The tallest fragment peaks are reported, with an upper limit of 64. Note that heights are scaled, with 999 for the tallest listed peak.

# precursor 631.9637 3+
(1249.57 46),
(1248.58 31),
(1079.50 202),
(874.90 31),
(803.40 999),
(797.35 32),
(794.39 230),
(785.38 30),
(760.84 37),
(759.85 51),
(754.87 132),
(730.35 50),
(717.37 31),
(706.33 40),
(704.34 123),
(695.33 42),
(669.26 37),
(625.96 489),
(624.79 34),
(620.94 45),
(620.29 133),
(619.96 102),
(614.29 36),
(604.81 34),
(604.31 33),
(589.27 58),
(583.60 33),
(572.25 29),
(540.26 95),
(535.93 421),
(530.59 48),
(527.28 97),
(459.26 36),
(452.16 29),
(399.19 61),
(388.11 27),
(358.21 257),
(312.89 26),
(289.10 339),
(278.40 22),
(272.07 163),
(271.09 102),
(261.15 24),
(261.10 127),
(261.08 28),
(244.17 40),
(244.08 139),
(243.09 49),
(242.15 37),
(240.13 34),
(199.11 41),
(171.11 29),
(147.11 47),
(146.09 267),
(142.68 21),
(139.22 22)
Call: QC(+57.02)PTAEKPEQEHTPNK
Confidence in the match: 99%
Modified residues: carbamidomethylation on C2
Theoretical neutral mass: 1892.8687 Da
Precursor mass error: +0.3 ppm
Backbone bonds with an ion: 10 of 15
Species: Homo sapiens
Stretches of unproven order: A5-E6, P8-H12
Ion assignments:
147.11: y_1
171.11: int PT-CO
199.11: int PT
261.10: a_2
261.15: y_2
271.09: b_2-H2O
272.07: b_2-NH3
289.10: b_2
358.21: y_3
399.19: b_7-H2O²⁺
459.26: y_4
527.28: int PTAEK
535.93: y_14³⁺
540.26: y_9²⁺
589.27: y_15³⁺
604.31: y_10²⁺
604.81: y_10²⁺ 13C
625.96: p-H2O³⁺
704.34: y_12²⁺
754.87: y_13²⁺
794.39: y_14-H2O²⁺
803.40: y_14²⁺
874.90: y_15-NH3²⁺
1079.50: y_9

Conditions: Derived from Homo sapiens. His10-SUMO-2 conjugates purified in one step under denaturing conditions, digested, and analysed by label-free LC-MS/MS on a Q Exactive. Recorded for this sample: strain: U2OS; treatment: hydroxyurea; time: 24 h; extract: His10-SUMO-2 conjugate purification (denaturing). The proteins were cleaved with trypsin. Fragmentation = HCD.